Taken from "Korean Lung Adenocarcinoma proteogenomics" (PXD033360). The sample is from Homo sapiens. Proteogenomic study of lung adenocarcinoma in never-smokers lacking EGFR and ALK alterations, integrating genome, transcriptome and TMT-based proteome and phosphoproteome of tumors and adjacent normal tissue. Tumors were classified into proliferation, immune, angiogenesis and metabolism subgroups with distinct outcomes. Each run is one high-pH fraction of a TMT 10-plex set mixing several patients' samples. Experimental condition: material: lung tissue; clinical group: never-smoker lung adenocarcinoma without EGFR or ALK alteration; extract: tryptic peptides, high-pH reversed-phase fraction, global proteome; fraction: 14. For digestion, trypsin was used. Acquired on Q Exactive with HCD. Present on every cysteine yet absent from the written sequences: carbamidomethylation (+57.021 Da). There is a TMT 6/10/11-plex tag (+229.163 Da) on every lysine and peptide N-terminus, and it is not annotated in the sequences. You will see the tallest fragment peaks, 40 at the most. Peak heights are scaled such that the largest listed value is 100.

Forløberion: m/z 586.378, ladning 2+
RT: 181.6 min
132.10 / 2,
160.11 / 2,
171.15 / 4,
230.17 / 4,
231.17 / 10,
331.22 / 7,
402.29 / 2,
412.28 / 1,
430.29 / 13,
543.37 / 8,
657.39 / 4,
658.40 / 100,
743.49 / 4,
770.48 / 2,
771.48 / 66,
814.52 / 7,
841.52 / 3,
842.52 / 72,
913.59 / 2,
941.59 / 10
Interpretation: TVLDLAVVL
Est. probability: 99%
Molecular formula: C52[13C]4H99N10[15N]O15 | Calculated mass: 1170.7427 Da | Backbone bonds with an ion: 8 of 8 | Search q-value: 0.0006 | From protein: Endoplasmin (HSP90B1, P14625) | Residues: 709-717 | Protein's organism: Homo sapiens | Observed mass: 1170.741 Da | Peptide ends: one end was not made by the enzyme
Fragment annotation: b4 at 658.40; b6 at 842.52; b5 at 771.48; b2 at 430.29; y2 at 231.17; b7 at 941.59; b3 at 543.37; a6 at 814.52; b1 at 331.22; tag ion at 230.17; a5 at 743.49; a7 at 913.59; a2 at 402.29; y1 at 132.10; b2-H2O at 412.28